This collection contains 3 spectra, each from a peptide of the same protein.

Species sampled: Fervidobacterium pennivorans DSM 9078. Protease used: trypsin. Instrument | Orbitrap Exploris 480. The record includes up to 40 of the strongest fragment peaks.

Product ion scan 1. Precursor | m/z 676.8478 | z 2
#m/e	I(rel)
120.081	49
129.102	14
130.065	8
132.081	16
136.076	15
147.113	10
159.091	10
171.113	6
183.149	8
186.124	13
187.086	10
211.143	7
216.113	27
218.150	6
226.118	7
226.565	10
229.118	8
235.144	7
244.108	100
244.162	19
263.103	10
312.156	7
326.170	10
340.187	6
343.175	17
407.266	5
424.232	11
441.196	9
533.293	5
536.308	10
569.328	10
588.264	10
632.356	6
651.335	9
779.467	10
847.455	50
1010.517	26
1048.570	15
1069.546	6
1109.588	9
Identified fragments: 147.113: y1+ +K; 407.266: y3+ +FL; 536.308: y4+ +E; 651.335: y5+ +D; 326.170: y5++; 847.455: y7+ +PV; 424.232: y7++; 1010.517: y8+ +Y; 1109.588: y9+ +V; 244.108: b2+ +GW; 343.175: b3+ +V; 129.102: y1-H2O+; 216.113: a2+; 312.156: PVD internal; 441.196: PVDE internal; 588.264: PVDEF internal; 120.081: F immonium; 136.076: Y immonium; 159.091: W immonium
Interpretation: GWVYPVDEFLK
ID confidence: very high
Other possibilities: n/a

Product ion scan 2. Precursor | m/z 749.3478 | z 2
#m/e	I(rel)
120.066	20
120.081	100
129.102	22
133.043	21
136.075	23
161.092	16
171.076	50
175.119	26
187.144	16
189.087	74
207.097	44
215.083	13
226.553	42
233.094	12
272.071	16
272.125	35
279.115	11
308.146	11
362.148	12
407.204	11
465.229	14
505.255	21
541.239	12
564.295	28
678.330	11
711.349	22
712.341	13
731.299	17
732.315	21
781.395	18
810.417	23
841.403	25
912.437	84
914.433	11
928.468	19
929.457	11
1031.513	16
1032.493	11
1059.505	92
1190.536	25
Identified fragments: 120.066: y1+ +T; 207.097: y2+ +S; 308.146: y3+ +T; 465.229: b4+; 564.295: b5+ +V; 678.330: b6+ +N; 841.403: b7+ +Y; 912.437: b8+ +A; 1059.505: b9+ +F; 1190.536: b10+ +M; 189.087: y2-H2O+; 1031.513: a9+; 215.083: MT-H2O internal; 233.094: MT internal; 279.115: FM internal; 120.081: F immonium; 136.075: Y immonium
Interpretation: MPVHVNYAFMTST
ID confidence: very high
Other possibilities: n/a

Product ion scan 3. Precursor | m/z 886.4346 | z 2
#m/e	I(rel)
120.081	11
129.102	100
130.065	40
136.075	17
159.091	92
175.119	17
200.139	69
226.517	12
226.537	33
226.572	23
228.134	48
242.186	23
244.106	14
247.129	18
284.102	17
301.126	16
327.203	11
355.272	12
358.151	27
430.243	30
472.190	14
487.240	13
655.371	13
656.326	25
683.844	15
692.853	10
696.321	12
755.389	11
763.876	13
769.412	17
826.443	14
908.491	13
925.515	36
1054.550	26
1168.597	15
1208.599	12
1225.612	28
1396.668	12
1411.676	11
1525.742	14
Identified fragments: 247.129: y2+ +ID; 242.186: b2+ +LK; 355.272: b3+ +I; 655.371: b6+ +DNA; 769.412: b7+ +N; 826.443: b8+ +G; 925.515: b9+ +V; 1054.550: b10+ +E; 1168.597: b11+ +N; 1225.612: b12+ +G; 1411.676: b13+ +W; 1525.742: b14+ +N; 908.491: b9-NH3+; 1208.599: b12-NH3+; 358.151: NGW internal; 472.190: NGWN internal; 159.091: W immonium
Interpretation: LKIDNANGVENGWNID
ID confidence: very high
Other possibilities: n/a

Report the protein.
ABC-type sugar transport system, periplasmic component (Ferpe_0452, H9UAP9).

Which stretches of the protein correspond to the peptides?
GWVYPVDEFLK (93-103), MPVHVNYAFMTST (299-311), LKIDNANGVENGWNID (336-351).

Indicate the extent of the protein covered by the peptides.
40 out of 462 residues (9%).